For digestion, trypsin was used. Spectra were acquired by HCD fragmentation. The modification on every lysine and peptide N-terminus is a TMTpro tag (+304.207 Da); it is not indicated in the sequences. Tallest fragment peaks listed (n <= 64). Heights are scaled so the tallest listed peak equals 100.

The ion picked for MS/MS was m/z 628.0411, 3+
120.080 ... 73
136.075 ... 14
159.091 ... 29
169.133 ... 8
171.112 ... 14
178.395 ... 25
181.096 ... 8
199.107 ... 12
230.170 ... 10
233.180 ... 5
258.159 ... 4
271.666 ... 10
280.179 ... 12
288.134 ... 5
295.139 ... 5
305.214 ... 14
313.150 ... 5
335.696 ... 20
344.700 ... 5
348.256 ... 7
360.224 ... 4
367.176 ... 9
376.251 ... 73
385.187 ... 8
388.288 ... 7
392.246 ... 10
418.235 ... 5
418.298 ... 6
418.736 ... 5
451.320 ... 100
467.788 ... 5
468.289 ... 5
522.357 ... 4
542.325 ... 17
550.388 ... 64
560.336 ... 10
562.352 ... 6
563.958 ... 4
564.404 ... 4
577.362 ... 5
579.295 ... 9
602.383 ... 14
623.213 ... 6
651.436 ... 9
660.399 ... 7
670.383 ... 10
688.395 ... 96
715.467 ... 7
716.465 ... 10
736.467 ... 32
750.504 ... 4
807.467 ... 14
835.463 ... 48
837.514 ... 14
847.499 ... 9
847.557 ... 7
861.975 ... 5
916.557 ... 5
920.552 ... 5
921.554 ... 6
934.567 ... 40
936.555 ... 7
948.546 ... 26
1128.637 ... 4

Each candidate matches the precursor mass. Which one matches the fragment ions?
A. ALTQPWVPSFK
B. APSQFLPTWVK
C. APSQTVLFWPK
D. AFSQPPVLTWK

Candidate B.

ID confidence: almost certain, 99%
Peak identities: y1 451.320; y2 550.388; y3 736.467; y4 837.514; y5 934.567; y5^2+ 467.788; b1 376.251; b3 560.336; b4 688.395; b5 835.463; b6 948.546; y3-NH3^2+ 360.224; y5-H2O 916.557; b3-H2O 542.325; b4-H2O 670.383; b8-H2O 1128.637; a1 348.256; a4 660.399; a5 807.467; a6 920.552; internal PT-CO 171.112; internal PT-H2O 181.096; internal PT 199.107; internal TW 288.134; internal PSQ-H2O 295.139; internal PSQ 313.150; internal PTW-H2O 367.176; internal PTW 385.187; Imm-F 120.080; Imm-W 159.091; whole tag 305.214; y5^2+ 13C 468.289